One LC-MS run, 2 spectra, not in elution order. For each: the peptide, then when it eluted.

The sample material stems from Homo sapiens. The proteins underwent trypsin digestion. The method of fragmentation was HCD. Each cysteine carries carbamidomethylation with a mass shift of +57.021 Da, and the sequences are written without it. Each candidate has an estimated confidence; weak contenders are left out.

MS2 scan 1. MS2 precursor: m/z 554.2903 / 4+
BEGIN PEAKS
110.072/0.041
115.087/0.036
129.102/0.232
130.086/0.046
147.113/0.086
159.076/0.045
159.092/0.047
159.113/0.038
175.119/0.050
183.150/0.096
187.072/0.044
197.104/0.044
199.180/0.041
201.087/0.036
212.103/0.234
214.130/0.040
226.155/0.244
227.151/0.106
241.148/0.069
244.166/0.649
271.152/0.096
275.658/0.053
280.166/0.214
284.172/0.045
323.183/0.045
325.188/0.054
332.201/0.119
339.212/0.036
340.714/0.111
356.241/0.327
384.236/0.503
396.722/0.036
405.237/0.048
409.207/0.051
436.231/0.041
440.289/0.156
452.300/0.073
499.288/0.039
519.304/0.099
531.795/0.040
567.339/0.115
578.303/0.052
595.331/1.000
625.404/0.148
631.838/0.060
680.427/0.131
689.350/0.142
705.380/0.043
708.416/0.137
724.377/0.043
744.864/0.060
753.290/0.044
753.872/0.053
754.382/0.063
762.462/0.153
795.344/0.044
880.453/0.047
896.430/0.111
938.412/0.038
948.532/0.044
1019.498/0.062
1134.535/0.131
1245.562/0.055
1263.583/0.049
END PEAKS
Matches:
* GRGIPNIEDAENWHGKPVPK (confidence 0.99)
What each peak is:
147.11,y1 +K
244.17,y2 +P
440.29,y4 +PV
625.40,y6 +GK
762.46,y7 +H
531.80,y9++ +NW
631.84,y11++ +AE
689.35,y12++ +D
753.87,y13++ +E
214.13,b2 +GR
271.15,b3 +G
384.24,b4 +I
241.15,b5++ +P
595.33,b6 +N
708.42,b7 +I
129.10,y1-H2O
130.09,y1-NH3
226.16,y2-H2O
744.86,y13-H2O++
197.10,b2-NH3
578.30,b6-NH3
356.24,a4
567.34,a6
159.08,int DA-CO
187.07,int DA
201.09,int AE
212.10,int PN
323.18,int HGK
325.19,int IPN
110.07,imm. H
159.09,imm. W
tR = 47.5 min

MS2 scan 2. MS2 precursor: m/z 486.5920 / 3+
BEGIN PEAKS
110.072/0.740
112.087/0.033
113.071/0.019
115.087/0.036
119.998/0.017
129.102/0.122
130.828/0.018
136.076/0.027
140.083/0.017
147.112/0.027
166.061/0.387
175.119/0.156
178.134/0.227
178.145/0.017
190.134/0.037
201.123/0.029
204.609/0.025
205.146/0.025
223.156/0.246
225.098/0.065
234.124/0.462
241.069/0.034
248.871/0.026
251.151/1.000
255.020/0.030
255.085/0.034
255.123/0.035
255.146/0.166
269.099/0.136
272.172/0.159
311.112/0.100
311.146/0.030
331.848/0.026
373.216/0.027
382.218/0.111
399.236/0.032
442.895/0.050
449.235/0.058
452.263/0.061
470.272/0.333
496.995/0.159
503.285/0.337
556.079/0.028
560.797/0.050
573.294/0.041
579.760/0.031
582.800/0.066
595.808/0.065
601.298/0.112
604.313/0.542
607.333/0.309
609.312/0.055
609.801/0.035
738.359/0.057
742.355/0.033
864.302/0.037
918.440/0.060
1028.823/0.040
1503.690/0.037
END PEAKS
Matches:
* LHSDLERHPTPR (confidence 0.99)
What each peak is:
175.12,y1 +R
272.17,y2 +P
373.22,y3 +T
470.27,y4 +P
607.33,y5 +H
382.22,y6++ +R
503.29,y8++ +LE
560.80,y9++ +D
604.31,y10++ +S
251.15,b2 +LH
255.15,y2-NH3
452.26,y4-H2O
223.16,a2
225.10,int HS
399.24,int LER
110.07,imm. H
112.09,imm. R-NH3
tR = 27.8 min